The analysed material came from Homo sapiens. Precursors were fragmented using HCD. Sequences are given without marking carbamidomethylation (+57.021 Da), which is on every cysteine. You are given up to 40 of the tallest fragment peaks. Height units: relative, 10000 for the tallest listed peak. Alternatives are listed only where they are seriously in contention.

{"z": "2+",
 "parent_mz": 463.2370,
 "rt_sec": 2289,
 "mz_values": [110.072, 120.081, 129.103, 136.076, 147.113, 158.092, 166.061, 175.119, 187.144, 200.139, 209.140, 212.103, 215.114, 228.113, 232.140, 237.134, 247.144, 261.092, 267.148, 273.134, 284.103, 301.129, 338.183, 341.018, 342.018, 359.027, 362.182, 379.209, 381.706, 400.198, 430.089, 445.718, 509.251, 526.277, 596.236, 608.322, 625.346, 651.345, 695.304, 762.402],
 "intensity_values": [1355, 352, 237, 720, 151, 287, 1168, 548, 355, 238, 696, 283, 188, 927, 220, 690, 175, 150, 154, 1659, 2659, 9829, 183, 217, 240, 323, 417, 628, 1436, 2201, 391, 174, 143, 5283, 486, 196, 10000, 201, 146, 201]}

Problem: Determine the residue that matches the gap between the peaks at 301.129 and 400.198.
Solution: For a gap of 99.069, the match is valine (V), with residue mass 99.068.

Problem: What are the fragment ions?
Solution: y1 +R 175.12, y2 +G 232.14, y3 +F 379.21, y4 +F 526.28, y5 +V 625.35, y6 +H 762.40, y6(2+) 381.71, b2 +YH 301.13, b3 +V 400.20, y1-NH3 158.09, y2-NH3 215.11, y3-NH3 362.18, y4-NH3 509.25, y5-NH3 608.32, a2 273.13, int(HV-CO) 209.14, int(HV) 237.13, int(VF) 247.14, H immonium 110.07, F immonium 120.08, Y immonium 136.08

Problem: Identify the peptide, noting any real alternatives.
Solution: YHVFFGR, probability 0.99